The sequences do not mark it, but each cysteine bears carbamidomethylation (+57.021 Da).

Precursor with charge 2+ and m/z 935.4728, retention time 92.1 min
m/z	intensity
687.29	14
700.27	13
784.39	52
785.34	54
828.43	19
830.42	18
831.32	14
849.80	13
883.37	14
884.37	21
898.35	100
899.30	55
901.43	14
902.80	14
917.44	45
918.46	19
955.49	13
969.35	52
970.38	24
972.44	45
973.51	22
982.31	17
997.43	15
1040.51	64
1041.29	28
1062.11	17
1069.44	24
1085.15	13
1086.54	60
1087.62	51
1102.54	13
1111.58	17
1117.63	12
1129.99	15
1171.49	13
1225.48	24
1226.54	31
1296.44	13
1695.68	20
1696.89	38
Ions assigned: 687.29 y5, 784.39 y6, 830.42 b8, 883.37 b9-H2O, 884.37 b9-NH3, 898.35 y7, 899.30 y7 iso1, 901.43 b9, 955.49 b10-NH3, 969.35 y8, 970.38 y8 iso1, 972.44 b10, 973.51 b10 iso1, 1040.51 y9, 1069.44 b11-NH3, 1086.54 b11, 1087.62 b11 iso1, 1111.58 y10, 1225.48 y11, 1296.44 y12, 1695.68 b16
Possible sequences:
- LYIALANAAANPSDYFR - firm
Modified residues: none | Formula: C86H128N22O25 | Monoisotopic mass: 1868.9421 Da | Mass error: -5.9 ppm | Intensity explained: 64% | Backbone bonds with an ion: 9 of 16 | Observed mass: 1868.931 Da | Order not fixed by the main ion series: L1-L5, S13-F16

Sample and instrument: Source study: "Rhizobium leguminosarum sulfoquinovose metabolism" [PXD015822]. Source species: Rhizobium cf. leguminosarum. Conditions of this sample: material: whole cell lysate; treatment: sulfoquinovose. The peptides result from digestion with trypsin. MS instrument: LTQ Orbitrap Elite | fragmentation: CID. Fragments were measured at unit resolution, so match them within 0.5 m/z.